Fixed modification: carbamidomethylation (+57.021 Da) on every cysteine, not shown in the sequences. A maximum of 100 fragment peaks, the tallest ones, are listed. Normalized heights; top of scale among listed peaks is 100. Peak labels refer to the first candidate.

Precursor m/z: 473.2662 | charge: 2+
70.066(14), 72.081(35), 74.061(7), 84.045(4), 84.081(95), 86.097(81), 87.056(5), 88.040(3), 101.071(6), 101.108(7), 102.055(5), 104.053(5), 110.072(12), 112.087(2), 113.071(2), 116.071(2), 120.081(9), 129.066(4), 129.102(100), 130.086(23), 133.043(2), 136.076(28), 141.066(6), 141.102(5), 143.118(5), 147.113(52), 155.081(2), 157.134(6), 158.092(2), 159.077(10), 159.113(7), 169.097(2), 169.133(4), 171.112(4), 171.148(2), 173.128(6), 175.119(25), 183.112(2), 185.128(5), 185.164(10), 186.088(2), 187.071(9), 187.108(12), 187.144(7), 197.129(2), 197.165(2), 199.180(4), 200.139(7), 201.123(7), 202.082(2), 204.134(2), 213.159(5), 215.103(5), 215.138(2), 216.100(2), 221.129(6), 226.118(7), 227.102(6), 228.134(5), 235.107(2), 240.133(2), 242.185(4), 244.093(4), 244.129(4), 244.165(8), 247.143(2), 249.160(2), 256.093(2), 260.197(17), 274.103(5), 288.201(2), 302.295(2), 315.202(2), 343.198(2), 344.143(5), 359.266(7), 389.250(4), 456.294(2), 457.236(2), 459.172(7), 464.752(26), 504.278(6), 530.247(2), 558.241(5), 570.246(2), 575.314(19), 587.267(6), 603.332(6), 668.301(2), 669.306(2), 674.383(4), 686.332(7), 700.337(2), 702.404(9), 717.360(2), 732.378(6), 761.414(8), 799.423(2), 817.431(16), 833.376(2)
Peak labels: 147.113 is y1 +K | 260.197 is y2 +L | 359.266 is y3 +V | 603.332 is y5 +ED | 702.404 is y6 +V | 817.431 is y7 +D | 244.129 is b2 +KD | 343.198 is b3 +V | 587.267 is b5 +ED | 686.332 is b6 +V | 799.423 is b7 +L | 129.102 is y1-H2O | 130.086 is y1-NH3 | 242.185 is y2-H2O | 226.118 is b2-H2O | 227.102 is b2-NH3 | 570.246 is b5-NH3 | 669.306 is b6-NH3 | 101.108 is a1 | 315.202 is a3 | 464.752 is prec-NH3²⁺ | 344.143 is int(DVE) | 459.172 is int(DVED) | 72.081 is imm. V | 84.045 is imm. E-H2O | 84.081 is imm. K-NH3 | 86.097 is imm. L/I | 88.040 is imm. D | 102.055 is imm. E
Candidate peptides:
1. KDVEDVLK 99%
Monoisotopic mass: 944.5179 Da; Precursor mass error: -0.0 ppm; Precursor neutral mass: 944.518 Da; Order taken from the database: E4-D5

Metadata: Cleavage enzyme: trypsin.